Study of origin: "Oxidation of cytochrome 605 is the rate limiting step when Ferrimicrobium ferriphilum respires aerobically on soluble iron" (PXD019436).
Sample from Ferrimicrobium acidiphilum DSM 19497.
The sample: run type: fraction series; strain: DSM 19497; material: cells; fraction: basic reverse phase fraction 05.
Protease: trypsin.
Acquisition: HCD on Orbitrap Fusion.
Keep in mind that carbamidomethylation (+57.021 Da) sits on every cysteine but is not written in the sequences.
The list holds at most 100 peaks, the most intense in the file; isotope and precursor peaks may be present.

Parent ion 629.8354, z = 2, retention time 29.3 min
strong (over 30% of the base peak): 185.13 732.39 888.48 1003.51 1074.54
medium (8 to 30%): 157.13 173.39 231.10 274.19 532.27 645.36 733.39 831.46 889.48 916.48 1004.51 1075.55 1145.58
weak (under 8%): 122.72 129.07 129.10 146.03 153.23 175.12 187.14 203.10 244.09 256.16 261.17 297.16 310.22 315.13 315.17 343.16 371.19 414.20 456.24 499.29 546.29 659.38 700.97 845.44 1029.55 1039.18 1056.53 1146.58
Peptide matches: {"LAADGVSIEEVR": 0.99}
PTMs: none; Elemental formula: C53H91N15O20; Monoisotopic mass: 1257.6565 Da; Precursor mass error: -0.2 ppm; Explained intensity: 82%; Bond coverage: 10 of 11; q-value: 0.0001; From protein: Putative xanthine dehydrogenase subunit A (pucA, A0A0D8FWN5); Protein positions: 338-349; Measured neutral mass: 1257.656 Da
Fragment matches: 157.13 (a(2)), 175.12 (y(1)), 185.13 (b(2)), 244.09 (int. ADG), 256.16 (b(3)), 274.19 (y(2)), 315.13 (int. AADG), 343.16 (int. ADGV), 371.19 (b(4)), 532.27 (y(4)), 645.36 (y(5)), 732.39 (y(6)), 733.39 (y(6) isotope), 831.46 (y(7)), 888.48 (y(8)), 889.48 (y(8) isotope), 1003.51 (y(9)), 1004.51 (y(9) isotope), 1056.53 (y(10)-H2O), 1074.54 (y(10)), 1075.55 (y(10) isotope), 1145.58 (y(11)), 1146.58 (y(11) isotope)